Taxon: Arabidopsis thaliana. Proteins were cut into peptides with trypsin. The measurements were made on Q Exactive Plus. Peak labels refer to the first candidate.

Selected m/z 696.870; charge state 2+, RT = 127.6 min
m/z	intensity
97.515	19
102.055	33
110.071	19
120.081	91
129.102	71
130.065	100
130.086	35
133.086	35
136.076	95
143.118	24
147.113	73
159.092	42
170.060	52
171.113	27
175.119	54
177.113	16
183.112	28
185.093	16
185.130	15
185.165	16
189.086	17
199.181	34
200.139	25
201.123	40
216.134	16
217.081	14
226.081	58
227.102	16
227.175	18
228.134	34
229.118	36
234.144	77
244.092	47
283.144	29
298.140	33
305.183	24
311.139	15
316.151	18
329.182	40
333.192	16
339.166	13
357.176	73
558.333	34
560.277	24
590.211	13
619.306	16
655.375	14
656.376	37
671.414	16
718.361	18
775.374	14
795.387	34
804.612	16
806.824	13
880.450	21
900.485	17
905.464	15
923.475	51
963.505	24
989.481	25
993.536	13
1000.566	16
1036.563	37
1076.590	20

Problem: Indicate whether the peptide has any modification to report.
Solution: Yes, the peptide is modified: acetylation on the N-terminus.

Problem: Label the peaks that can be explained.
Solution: 147.113 = y1 +K; 234.144 = y2 +S; 305.183 = y3 +A; 795.387 = y7; 923.475 = y8 +K; 1036.563 = y9 +L; 244.092 = b2 +[Acetyl]-SN; 357.176 = b3 +L; 989.481 = b8; 129.102 = y1-H2O; 130.086 = y1-NH3; 216.134 = y2-H2O; 905.464 = y8-H2O; 226.081 = b2-H2O; 339.166 = b3-H2O; 102.055 = a1; 329.182 = a3; 120.081 = immonium F

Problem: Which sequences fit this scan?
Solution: [Acetyl]-SNLLKDFEVASK (99%)